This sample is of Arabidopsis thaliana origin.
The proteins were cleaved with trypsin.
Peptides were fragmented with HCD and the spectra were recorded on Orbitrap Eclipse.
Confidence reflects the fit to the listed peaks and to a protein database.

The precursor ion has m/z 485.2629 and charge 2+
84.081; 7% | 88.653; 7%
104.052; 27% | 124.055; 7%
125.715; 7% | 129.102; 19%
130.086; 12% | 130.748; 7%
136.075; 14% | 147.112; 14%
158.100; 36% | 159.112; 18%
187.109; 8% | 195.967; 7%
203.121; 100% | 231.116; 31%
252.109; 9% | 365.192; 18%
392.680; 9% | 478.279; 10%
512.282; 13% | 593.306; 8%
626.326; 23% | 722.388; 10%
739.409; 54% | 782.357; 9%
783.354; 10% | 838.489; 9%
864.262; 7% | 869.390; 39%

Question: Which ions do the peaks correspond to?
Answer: y1 at 147.112, y4 at 512.282, y5 at 626.326, y6 at 739.409, b2 at 231.116, y1-H2O at 129.102, y1-NH3 at 130.086, y6-NH3 at 722.388, a2 at 203.121, int. NH at 252.109, int. INH at 365.192, int. INHL at 478.279, imm(K-NH3) at 84.081, imm(M) at 104.052

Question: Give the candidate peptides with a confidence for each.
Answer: MVINHLDK, 99%

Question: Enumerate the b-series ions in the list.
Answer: b2.

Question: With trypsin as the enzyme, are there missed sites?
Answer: Missed sites: 0.

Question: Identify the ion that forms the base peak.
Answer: At m/z 203.121: a2, corresponding to the first 2 residues (MV), charge 1+, minus CO.